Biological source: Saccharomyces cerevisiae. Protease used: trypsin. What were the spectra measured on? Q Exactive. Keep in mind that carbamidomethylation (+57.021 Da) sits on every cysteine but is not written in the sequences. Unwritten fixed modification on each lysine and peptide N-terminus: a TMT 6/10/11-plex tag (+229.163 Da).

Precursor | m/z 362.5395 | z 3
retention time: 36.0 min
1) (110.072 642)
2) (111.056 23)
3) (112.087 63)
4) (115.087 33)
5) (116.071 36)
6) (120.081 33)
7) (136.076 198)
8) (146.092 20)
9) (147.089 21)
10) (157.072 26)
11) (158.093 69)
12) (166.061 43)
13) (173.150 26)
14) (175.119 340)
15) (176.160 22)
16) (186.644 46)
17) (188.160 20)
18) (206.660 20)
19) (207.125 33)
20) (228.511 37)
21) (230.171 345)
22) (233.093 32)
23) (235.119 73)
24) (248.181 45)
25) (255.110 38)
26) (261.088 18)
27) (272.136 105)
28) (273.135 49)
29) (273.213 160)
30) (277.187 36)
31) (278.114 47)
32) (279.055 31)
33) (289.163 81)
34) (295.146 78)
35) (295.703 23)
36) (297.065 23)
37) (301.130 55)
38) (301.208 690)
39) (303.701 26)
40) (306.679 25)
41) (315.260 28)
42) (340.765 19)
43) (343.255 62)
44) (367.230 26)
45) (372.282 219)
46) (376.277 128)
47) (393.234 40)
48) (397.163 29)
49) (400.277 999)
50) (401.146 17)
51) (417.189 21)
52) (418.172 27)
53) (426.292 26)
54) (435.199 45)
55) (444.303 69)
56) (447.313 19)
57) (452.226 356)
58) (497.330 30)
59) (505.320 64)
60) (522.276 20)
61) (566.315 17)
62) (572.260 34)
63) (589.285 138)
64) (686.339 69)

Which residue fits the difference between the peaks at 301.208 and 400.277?
With a residue mass of 99.068, valine (V) matches the gap of 99.069.

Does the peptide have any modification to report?
No, nothing to report.

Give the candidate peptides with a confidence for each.
AVPHYNR (firm, 99%)

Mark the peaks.
175.12 y1+
289.16 y2+
452.23 y3+
589.29 y4+
295.15 y4++
686.34 y5+
301.21 b1+
400.28 b2+
497.33 b3+
158.09 y1-NH3+
272.14 y2-NH3+
435.20 y3-NH3+
572.26 y4-NH3+
273.21 a1+
372.28 a2+
207.13 int. PH-CO
235.12 int. PH
273.14 int. HY-CO
278.11 int. YN
301.13 int. HY
110.07 H immonium
112.09 R-NH3 immonium
136.08 Y immonium
230.17 cleaved tag

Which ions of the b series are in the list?
b1, b2 and b3.

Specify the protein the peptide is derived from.
Large ribosomal subunit protein uL23 (RPL25, P04456), residues 50 to 56.

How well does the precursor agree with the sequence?
Compared with the calculated m/z (362.5400), the error amounts to -1.3 ppm.

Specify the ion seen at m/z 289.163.
m/z 289.163 represents y2+, namely the last 2 residues (NR), charge 1+.